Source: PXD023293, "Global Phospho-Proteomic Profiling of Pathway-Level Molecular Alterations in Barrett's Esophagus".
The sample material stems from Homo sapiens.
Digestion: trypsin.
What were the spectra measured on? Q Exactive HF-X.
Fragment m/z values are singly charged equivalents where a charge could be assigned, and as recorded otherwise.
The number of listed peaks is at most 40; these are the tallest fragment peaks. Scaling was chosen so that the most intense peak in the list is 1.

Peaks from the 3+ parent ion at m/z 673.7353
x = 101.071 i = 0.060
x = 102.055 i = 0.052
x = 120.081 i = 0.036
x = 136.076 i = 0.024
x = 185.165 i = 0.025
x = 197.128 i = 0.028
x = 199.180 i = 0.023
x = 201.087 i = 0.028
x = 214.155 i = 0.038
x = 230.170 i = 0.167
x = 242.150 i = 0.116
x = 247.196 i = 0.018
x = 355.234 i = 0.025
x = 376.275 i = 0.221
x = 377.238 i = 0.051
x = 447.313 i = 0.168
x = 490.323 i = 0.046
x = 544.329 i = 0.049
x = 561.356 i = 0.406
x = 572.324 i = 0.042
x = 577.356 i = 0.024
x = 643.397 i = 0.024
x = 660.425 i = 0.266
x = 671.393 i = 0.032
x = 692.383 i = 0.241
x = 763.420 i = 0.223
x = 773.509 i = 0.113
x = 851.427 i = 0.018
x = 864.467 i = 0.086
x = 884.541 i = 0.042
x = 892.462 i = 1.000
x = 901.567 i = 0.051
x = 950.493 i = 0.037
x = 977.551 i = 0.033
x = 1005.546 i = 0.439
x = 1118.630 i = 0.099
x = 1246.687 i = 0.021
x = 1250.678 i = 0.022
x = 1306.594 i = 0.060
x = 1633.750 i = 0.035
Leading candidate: [TMT6plex]-FLSDAEIIQLVNAK[TMT6plex], 99%
Chemical formula: C87[13C]8H157N19[15N]2O26; Monoisotopic mass: 2018.1818 Da; Mass error: +1.1 ppm; Share of listed intensity explained: 92%; Species: Homo sapiens; Order not shown by the fragments: none
Matched peaks: Q immonium = 101.071; E immonium = 102.055; F immonium = 120.081; internal AE = 201.087; internal IQ-28 = 214.155; whole tag = 230.170; internal IQ = 242.150; internal IIQ = 355.234; y1 = 376.275; b1 = 377.238; y2 = 447.313; b2 = 490.323; y3-17 = 544.329; y3 = 561.356; b3 = 577.356; y4-17 = 643.397; y4 = 660.425; b4 = 692.383; b5 = 763.420; y5 = 773.509; a6 = 864.467; y6-17 = 884.541; b6 = 892.462; y6 = 901.567; a7 = 977.551; b7 = 1005.546; b8 = 1118.630; b9 = 1246.687